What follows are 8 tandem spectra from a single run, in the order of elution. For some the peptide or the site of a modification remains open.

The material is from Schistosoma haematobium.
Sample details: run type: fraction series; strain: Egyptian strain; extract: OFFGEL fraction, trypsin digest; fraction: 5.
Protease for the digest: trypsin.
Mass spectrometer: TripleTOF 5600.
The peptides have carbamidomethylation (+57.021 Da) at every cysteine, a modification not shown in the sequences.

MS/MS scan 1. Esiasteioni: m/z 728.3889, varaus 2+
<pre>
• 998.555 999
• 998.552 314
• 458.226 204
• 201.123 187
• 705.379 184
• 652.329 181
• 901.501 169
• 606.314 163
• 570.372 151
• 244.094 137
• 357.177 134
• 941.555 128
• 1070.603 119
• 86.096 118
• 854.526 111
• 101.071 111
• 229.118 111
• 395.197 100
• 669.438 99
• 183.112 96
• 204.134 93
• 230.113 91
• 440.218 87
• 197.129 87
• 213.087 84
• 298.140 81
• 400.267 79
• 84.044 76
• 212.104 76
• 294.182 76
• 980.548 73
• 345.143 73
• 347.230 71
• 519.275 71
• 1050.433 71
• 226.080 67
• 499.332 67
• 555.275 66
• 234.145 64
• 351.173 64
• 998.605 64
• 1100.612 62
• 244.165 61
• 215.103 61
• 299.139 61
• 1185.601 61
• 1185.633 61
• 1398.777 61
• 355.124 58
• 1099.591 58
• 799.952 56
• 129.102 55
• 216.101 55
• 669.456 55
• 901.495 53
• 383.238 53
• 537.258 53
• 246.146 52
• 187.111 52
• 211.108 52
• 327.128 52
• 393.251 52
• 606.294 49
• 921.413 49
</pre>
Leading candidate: LDQTPPVVSGDLSK
Estimated confidence: very strong, 99%
Alternatives: none in contention
Share of listed intensity explained: 44% | Backbone bonds with an ion: 10 of 13
Ion assignments: 234.15 is y2; 347.23 is y3; 519.28 is y5; 606.31 is y6; 705.38 is y7; 901.50 is y9; 998.55 is y10; 1099.59 is y11; 229.12 is b2; 357.18 is b3; 458.23 is b4; 555.28 is b5; 652.33 is b6; 129.10 is y1-H2O; 980.55 is y10-H2O; 211.11 is b2-H2O; 440.22 is b4-H2O; 537.26 is b5-H2O; 201.12 is a2; 294.18 is internal-PPV; 327.13 is internal-DQT-H2O; 345.14 is internal-DQT; 393.25 is internal-PPVV; 84.04 is immonium Q-NH3; 86.10 is immonium L/I; 101.07 is immonium Q; 1100.61 is y11 13C

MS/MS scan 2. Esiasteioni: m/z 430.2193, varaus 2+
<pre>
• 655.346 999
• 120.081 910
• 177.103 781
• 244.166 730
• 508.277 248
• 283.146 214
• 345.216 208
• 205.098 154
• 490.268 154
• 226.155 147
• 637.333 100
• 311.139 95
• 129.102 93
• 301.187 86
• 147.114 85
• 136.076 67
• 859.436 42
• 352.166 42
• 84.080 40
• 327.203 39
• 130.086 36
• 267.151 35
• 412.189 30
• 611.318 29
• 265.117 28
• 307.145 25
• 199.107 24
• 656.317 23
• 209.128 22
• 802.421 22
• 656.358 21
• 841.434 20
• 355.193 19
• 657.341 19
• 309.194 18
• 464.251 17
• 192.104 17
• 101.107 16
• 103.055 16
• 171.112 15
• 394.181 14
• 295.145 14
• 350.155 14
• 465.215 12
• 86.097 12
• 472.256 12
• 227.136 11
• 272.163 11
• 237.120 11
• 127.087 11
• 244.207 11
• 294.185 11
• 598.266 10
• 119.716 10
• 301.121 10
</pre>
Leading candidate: ENRSEPK
Estimated confidence: strong, 90%
Alternatives: none in contention
Share of listed intensity explained: 21% | Backbone bonds with an ion: 2 of 6
Ion assignments: 147.11 is y1; 244.17 is y2; 129.10 is y1-H2O; 130.09 is y1-NH3; 226.16 is y2-H2O; 227.14 is y2-NH3; 355.19 is y3-H2O; 598.27 is b5-H2O; 859.44 is precursor; 84.08 is immonium K-NH3; 101.11 is immonium K

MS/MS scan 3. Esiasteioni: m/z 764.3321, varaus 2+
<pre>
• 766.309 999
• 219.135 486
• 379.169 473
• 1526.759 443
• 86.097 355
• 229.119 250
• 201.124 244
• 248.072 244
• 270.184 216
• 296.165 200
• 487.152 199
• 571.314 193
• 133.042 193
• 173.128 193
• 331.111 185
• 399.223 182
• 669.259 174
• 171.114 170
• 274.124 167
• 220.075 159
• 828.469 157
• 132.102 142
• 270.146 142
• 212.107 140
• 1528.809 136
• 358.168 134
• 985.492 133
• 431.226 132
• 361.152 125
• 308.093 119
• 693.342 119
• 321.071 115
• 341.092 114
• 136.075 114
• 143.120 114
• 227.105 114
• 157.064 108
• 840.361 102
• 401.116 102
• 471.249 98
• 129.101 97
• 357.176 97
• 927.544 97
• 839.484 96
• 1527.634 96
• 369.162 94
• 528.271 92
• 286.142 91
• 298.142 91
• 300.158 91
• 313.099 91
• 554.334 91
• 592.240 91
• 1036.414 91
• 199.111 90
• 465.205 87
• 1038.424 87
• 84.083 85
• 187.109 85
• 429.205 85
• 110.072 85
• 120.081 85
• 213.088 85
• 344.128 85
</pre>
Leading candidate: no peptide assigned

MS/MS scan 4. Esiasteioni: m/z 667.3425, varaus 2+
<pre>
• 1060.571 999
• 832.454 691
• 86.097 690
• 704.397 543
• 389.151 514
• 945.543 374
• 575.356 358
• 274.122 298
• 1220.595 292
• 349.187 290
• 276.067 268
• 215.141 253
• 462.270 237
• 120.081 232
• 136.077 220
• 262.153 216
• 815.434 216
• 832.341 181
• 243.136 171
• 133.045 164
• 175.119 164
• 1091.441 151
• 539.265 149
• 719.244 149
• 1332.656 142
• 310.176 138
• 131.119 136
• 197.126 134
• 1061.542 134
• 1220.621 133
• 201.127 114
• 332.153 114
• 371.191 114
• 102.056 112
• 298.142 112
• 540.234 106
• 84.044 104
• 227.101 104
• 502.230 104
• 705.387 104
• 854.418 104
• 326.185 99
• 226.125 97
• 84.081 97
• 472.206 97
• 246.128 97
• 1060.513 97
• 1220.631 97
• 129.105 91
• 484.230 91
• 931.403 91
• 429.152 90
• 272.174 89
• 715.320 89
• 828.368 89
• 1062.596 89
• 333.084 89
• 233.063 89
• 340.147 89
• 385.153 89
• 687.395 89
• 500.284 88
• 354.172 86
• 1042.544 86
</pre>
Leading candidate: ICDLQELLSSR
Estimated confidence: very strong, 99%
Alternatives: none in contention
Share of listed intensity explained: 65% | Backbone bonds with an ion: 10 of 10
Ion assignments: 175.12 is y1; 262.15 is y2; 349.19 is y3; 462.27 is y4; 575.36 is y5; 704.40 is y6; 832.45 is y7; 945.54 is y8; 1060.57 is y9; 1220.60 is y10; 274.12 is b2; 389.15 is b3; 502.23 is b4; 332.15 is y3-NH3; 815.43 is y7-NH3; 1042.54 is y9-H2O; 484.23 is b4-H2O; 854.42 is b7-H2O; 246.13 is a2; 201.13 is internal-LS; 215.14 is internal-EL-CO; 243.14 is internal-EL; 276.07 is internal-CD; 371.19 is internal-LQE; 84.04 is immonium E-H2O; 86.10 is immonium L/I; 102.06 is immonium E; 133.05 is immonium C(cam)

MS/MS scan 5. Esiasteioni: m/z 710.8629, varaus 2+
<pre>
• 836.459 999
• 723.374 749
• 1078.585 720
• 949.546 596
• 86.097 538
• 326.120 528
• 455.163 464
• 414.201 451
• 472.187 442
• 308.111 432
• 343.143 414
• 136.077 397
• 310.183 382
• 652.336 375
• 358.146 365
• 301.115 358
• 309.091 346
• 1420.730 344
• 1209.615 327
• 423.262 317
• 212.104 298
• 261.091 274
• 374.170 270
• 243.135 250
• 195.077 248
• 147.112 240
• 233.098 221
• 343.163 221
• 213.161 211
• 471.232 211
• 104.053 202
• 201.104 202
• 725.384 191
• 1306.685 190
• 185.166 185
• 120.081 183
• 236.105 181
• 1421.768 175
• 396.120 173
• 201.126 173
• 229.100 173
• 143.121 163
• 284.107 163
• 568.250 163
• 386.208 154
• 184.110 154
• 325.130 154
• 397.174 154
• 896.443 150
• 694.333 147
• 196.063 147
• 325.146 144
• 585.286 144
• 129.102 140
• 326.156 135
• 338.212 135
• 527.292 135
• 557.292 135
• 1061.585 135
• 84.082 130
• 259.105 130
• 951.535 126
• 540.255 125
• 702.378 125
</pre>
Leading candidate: NPMEILANDLYK
Estimated confidence: very strong, 99%
Alternatives: none in contention
Share of listed intensity explained: 72% | Backbone bonds with an ion: 10 of 11 | Taxon: Schistosoma haematobium
Ion assignments: 147.11 is y1; 310.18 is y2; 423.26 is y3; 652.34 is y5; 723.37 is y6; 836.46 is y7; 949.55 is y8; 1078.59 is y9; 1209.62 is y10; 1306.69 is y11; 212.10 is b2; 343.14 is b3; 472.19 is b4; 585.29 is b5; 129.10 is y1-H2O; 195.08 is b2-NH3; 325.13 is b3-H2O; 326.12 is b3-NH3; 455.16 is b4-NH3; 568.25 is b5-NH3; 184.11 is a2; 1420.73 is precursor; 201.10 is internal-PM-CO; 229.10 is internal-PM; 233.10 is internal-ME-CO; 243.14 is internal-EI; 261.09 is internal-ME; 301.12 is internal-AND; 343.16 is internal-NDL; 358.15 is internal-PME; 414.20 is internal-LAND; 471.23 is internal-PMEI; 84.08 is immonium K-NH3; 86.10 is immonium L/I; 104.05 is immonium M; 136.08 is immonium Y

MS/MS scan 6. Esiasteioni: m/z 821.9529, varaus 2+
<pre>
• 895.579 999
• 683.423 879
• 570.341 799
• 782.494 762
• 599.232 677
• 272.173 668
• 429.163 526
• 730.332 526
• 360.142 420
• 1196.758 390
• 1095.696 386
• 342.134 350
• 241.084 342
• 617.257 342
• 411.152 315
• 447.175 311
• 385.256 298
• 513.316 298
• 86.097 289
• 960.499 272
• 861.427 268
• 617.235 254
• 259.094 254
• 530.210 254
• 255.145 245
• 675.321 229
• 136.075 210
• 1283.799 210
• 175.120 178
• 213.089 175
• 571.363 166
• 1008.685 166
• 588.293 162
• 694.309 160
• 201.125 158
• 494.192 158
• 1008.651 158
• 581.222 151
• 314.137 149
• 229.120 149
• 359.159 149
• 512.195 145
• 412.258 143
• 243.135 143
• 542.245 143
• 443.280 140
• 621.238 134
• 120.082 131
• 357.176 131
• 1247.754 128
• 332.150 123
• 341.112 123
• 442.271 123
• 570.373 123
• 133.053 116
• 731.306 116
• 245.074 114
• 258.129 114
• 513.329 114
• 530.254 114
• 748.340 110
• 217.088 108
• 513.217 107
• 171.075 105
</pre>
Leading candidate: [Acetyl]-SETSTSLLVIGAGLPR
Estimated confidence: very strong, 99%
Alternatives: none in contention
Share of listed intensity explained: 61% | Backbone bonds with an ion: 13 of 15
Ion assignments: 175.12 is y1; 272.17 is y2; 385.26 is y3; 513.32 is y5; 570.34 is y6; 683.42 is y7; 782.49 is y8; 895.58 is y9; 1008.65 is y10; 1095.70 is y11; 1196.76 is y12; 259.09 is b2; 360.14 is b3; 447.18 is b4; 748.34 is b7; 861.43 is b8; 960.50 is b9; 255.15 is y2-NH3; 241.08 is b2-H2O; 342.13 is b3-H2O; 429.16 is b4-H2O; 530.21 is b5-H2O; 730.33 is b7-H2O; 332.15 is a3; 201.13 is internal-SL; 86.10 is immonium L/I

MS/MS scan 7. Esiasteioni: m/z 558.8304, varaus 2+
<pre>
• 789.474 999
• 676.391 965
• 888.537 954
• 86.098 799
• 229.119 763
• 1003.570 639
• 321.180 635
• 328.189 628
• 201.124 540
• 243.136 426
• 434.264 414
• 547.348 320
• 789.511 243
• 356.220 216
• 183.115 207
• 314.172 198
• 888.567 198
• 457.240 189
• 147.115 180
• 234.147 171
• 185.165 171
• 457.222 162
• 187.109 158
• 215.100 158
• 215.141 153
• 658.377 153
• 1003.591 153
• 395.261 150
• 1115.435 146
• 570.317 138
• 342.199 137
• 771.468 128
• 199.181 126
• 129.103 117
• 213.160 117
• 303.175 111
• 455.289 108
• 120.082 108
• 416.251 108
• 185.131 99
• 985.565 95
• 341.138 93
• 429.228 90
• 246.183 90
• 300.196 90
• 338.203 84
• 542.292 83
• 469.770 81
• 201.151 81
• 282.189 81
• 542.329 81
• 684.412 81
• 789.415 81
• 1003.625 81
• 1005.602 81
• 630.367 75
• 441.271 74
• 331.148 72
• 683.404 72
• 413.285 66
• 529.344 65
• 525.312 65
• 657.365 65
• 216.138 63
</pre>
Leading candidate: IDVLELLSSK
Estimated confidence: very strong, 99%
Alternatives: none in contention
Share of listed intensity explained: 76% | Backbone bonds with an ion: 9 of 9
Ion assignments: 147.12 is y1; 234.15 is y2; 321.18 is y3; 434.26 is y4; 547.35 is y5; 676.39 is y6; 789.47 is y7; 888.54 is y8; 1003.57 is y9; 229.12 is b2; 328.19 is b3; 441.27 is b4; 570.32 is b5; 683.40 is b6; 129.10 is y1-H2O; 216.14 is y2-H2O; 416.25 is y4-H2O; 529.34 is y5-H2O; 658.38 is y6-H2O; 771.47 is y7-H2O; 985.57 is y9-H2O; 201.12 is a2; 300.20 is a3; 413.29 is a4; 542.33 is a5; 185.17 is internal-VL-CO; 187.11 is internal-DV-CO; 213.16 is internal-VL; 215.10 is internal-DV; 215.14 is internal-LE-CO; 243.14 is internal-LE; 342.20 is internal-VLE; 356.22 is internal-LEL; 455.29 is internal-VLEL; 86.10 is immonium L/I

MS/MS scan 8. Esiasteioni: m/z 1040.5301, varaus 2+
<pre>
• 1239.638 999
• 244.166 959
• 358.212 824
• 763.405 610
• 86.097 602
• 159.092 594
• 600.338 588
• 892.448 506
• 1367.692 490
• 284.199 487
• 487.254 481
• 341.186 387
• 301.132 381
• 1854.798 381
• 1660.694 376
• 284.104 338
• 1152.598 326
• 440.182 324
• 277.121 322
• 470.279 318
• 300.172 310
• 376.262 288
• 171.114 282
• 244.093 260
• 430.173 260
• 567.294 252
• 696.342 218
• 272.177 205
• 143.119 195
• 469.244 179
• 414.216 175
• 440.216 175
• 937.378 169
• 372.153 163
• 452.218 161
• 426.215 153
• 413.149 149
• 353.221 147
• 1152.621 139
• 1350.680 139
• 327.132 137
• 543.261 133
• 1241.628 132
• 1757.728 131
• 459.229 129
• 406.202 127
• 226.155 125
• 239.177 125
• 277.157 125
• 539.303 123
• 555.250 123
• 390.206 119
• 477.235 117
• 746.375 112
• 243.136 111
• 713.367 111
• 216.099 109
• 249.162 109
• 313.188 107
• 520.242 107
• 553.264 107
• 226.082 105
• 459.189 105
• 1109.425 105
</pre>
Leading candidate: GIIWNEQSLFEYLENPK
Estimated confidence: very strong, 99%
Alternatives: none in contention
Share of listed intensity explained: 78% | Backbone bonds with an ion: 12 of 16
Ion assignments: 244.17 is y2; 358.21 is y3; 487.25 is y4; 600.34 is y5; 763.41 is y6; 892.45 is y7; 1152.60 is y9; 1239.64 is y10; 1367.69 is y11; 171.11 is b2; 284.20 is b3; 470.28 is b4; 713.37 is b6; 226.16 is y2-H2O; 341.19 is y3-NH3; 469.24 is y4-H2O; 746.38 is y6-NH3; 567.29 is b5-NH3; 696.34 is b6-NH3; 143.12 is a2; 216.10 is internal-QS; 226.08 is internal-NE-H2O; 243.14 is internal-LE; 244.09 is internal-NE; 249.16 is internal-YL-CO; 272.18 is internal-IW-CO; 277.12 is internal-FE; 277.16 is internal-YL; 300.17 is internal-IW; 301.13 is internal-WN; 372.15 is internal-NEQ; 390.21 is internal-LFE; 406.20 is internal-EYL; 414.22 is internal-IWN; 430.17 is internal-WNE; 440.18 is internal-FEY; 459.19 is internal-NEQS; 477.24 is internal-SLFE; 520.24 is internal-YLEN; 543.26 is internal-IWNE; 553.26 is internal-LFEY; 86.10 is immonium L/I; 159.09 is immonium W